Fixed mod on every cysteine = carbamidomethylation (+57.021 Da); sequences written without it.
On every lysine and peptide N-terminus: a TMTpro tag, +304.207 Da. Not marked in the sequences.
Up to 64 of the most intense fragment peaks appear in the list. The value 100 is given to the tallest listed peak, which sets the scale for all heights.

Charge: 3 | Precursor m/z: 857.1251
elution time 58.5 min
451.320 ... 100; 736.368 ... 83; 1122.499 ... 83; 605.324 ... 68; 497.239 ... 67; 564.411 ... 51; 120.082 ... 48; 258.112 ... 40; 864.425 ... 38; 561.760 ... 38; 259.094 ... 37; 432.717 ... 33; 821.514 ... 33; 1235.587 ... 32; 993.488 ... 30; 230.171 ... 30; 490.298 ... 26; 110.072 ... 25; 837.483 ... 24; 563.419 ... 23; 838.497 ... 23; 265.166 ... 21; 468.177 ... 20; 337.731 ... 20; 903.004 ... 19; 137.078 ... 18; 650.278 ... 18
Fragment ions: QE internal at 258.11; EE internal at 259.09; y1 at 451.32; b2 at 490.30; y2 at 564.41; b3 at 605.32; b4 at 736.37; y4 at 821.51; b5 at 864.43; b6 at 993.49; b7 at 1122.50; b8 at 1235.59
Top candidate: NADMQEELIASLEEQLK [90%]
Elemental formula: C98[13C]14H187N23[15N]4O38S
Calculated monoisotopic mass: 2568.3602 Da
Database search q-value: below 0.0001
Protein match: Pogo transposable element with ZNF domain (Pogz, Q8BZH4)
Position in protein: 1338-1354
Order taken from the database: N1-A2, I9-E13, E14-Q15

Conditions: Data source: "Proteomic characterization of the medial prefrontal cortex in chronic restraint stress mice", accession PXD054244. The sample was obtained from Mus musculus. Recorded for this sample: material: medial prefrontal cortex. Protein digestion was performed with trypsin. Instrument | Orbitrap Fusion Lumos.